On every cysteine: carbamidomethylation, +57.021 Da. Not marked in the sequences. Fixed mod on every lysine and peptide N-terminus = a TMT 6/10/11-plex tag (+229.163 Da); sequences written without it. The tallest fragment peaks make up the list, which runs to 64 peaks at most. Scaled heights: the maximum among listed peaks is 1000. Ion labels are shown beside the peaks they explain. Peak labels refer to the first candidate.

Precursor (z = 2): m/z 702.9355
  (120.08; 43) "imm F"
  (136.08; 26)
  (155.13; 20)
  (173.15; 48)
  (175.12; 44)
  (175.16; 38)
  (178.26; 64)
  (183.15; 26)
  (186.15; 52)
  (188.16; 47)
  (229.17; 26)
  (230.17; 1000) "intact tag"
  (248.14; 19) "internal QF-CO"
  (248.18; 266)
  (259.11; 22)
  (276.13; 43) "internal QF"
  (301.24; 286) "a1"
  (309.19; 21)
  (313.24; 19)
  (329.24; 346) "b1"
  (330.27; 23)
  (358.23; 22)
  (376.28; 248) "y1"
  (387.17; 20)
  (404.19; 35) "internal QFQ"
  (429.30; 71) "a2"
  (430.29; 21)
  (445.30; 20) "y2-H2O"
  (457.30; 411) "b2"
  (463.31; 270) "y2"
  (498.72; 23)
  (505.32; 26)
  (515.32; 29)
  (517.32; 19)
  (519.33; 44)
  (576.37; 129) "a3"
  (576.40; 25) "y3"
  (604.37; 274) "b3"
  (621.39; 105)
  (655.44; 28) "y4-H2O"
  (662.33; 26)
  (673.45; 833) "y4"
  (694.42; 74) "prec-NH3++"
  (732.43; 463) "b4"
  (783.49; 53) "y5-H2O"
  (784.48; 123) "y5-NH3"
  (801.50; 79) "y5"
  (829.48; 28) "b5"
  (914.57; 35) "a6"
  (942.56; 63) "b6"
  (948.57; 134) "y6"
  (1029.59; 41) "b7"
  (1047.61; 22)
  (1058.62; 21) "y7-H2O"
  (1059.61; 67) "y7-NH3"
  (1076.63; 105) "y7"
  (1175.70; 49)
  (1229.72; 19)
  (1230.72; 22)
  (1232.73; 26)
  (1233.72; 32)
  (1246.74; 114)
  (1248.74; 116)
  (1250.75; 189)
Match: VQFQPLSK
Estimated probability: 99%
Also possible: none in contention
Modifications: only the fixed ones; Formula: C60[13C]8H111N13[15N]2O16; Calculated monoisotopic mass: 1403.8542 Da; Error: +1.6 ppm

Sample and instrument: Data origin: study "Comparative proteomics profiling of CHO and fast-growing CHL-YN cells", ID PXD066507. The sample comes from Cricetulus griseus. Conditions of this sample: tmt channels: CHO-K1-IgG cells, CHL-YN-IgG cells, lung tissue (triplicates); fraction: 24. Peptides were generated by digestion with trypsin. MS/MS on Orbitrap Fusion Lumos, fragmentation by HCD.